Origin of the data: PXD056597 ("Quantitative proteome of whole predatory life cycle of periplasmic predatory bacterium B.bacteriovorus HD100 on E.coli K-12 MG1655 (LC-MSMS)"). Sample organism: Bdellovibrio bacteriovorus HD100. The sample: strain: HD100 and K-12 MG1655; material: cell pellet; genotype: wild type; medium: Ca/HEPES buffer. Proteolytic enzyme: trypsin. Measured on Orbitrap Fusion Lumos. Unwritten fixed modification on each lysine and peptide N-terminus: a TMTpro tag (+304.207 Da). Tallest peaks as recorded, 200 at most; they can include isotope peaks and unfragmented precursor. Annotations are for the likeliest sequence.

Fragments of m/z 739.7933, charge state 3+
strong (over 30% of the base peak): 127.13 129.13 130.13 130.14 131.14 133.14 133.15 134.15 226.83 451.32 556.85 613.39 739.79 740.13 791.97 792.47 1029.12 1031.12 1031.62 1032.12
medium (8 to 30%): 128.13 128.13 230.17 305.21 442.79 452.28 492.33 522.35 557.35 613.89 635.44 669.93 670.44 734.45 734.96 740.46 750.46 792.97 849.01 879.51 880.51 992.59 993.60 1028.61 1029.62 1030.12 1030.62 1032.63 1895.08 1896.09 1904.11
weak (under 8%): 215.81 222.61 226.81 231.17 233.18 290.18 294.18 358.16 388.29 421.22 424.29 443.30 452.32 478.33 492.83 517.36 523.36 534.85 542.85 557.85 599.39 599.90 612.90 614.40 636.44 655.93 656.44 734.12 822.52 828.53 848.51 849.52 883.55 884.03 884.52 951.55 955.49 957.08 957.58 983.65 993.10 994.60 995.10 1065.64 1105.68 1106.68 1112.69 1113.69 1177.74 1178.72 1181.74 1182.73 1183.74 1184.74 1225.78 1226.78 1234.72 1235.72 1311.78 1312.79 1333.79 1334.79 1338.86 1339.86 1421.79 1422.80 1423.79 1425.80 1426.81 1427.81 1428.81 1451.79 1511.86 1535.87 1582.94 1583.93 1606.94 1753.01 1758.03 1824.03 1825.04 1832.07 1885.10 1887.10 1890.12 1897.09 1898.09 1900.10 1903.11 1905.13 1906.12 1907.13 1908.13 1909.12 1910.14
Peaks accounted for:
451.32: y1 +K
522.35: y2 +A
635.44: y3 +L
750.46: y4 +D
879.51: y5 +E
992.59: y6 +I
1105.68: y7 +L
1234.72: y8 +E
1333.79: y9 +V
883.55: y10++ +K
452.28: b1 +F
442.79: b2++ +K
983.65: b3 +V
492.33: b3++
1112.69: b4 +E
556.85: b4++
1225.78: b5 +L
613.39: b5++
1338.86: b6 +I
669.93: b6++
734.45: b7++ +E
1582.94: b8 +D
791.97: b8++
848.51: b9++ +L
884.03: b10++ +A
424.29: a1
739.79: precursor+++
358.16: IED internal
305.21: intact tag
127.13: tag reporter
128.13: tag reporter
128.13: tag reporter
129.13: tag reporter
130.13: tag reporter
130.14: tag reporter
131.14: tag reporter
133.14: tag reporter
133.15: tag reporter
134.15: tag reporter
443.30: b2++ 13C
452.32: y1 13C
492.83: b3++ 13C
523.36: y2 13C
557.35: b4++ 13C
557.85: b4++ 13C2
613.89: b5++ 13C
614.40: b5++ 13C2
636.44: y3 13C
670.44: b6++ 13C
734.96: b7++ 13C
740.13: precursor+++ 13C
740.46: precursor+++ 13C2
792.47: b8++ 13C
792.97: b8++ 13C2
849.01: b9++ 13C
849.52: b9++ 13C2
880.51: y5 13C
993.60: y6 13C
994.60: y6 13C2
1106.68: y7 13C
1113.69: b4 13C
1226.78: b5 13C
1235.72: y8 13C
1334.79: y9 13C
1339.86: b6 13C
1583.93: b8 13C
Best hit: FKVELIEDLAK [very high]
Calculated monoisotopic mass: 2216.3602 Da; Backbone bonds with an ion: 10 of 10; Residues whose order the peaks leave open: none